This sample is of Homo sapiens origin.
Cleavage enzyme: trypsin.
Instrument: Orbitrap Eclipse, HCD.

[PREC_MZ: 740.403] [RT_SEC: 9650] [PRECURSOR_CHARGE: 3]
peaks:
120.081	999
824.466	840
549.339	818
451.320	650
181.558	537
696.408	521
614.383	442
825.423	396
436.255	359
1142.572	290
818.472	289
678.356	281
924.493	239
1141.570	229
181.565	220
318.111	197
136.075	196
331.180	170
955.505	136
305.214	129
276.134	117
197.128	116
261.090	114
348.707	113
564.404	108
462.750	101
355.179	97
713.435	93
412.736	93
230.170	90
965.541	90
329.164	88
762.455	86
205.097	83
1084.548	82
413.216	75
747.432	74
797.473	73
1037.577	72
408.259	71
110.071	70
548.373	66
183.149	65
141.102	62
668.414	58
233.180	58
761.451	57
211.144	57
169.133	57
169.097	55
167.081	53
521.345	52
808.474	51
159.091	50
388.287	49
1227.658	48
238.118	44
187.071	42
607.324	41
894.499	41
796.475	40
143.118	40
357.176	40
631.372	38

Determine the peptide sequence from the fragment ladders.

From precursor m/z 740.403 and charge 3+, the neutral mass comes to 2218.187 Da.

Starting from water plus a proton (19.018), the y series reads from the C-terminus:
y1 451.320: +432.302 = K(+304.21)
y2 614.383: +163.063 = Y
y3 761.451: +147.068 = F
y4 818.472: +57.021 = G
y5 965.541: +147.069 = F
Last y ion to whole peptide (MH+): 1253.65 = a stretch that the mass alone does not identify

The b series goes from the N-terminus, and its starting value is a proton (1.007):
b1 436.255: +435.248 = M with the terminal +304.21
b2 549.339: +113.084 = L/I
b3 696.408: +147.069 = F
b4 824.466: +128.058 = Q
b5 955.505: +131.039 = M
b6 1084.548: +129.043 = E
b7 1141.570: +57.022 = G

Between the cleavages of b 1141.570 and y 965.541, by the precursor mass: 113.09 = L/I

Record: peptide [TMTpro]-MIFQMEGLFGFYK[TMTpro], matched; mass 2218.182 Da, calculated. Telling L from I takes more than these masses.

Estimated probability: 0.99
Marked peaks: 120.08 (immonium F); 136.08 (immonium Y); 187.07 (int. EG); 205.10 (int. FG); 261.09 (int. ME); 276.13 (int. FQ); 305.21 (cleaved tag); 318.11 (int. MEG); 408.26 (a1); 436.26 (b1); 451.32 (y1); 521.35 (a2); 549.34 (b2); 614.38 (y2); 668.41 (a3); 696.41 (b3); 761.45 (y3); 796.48 (a4); 818.47 (y4); 824.47 (b4); 955.51 (b5); 965.54 (y5); 1084.55 (b6); 1141.57 (b7); 1142.57 (b7 M+1)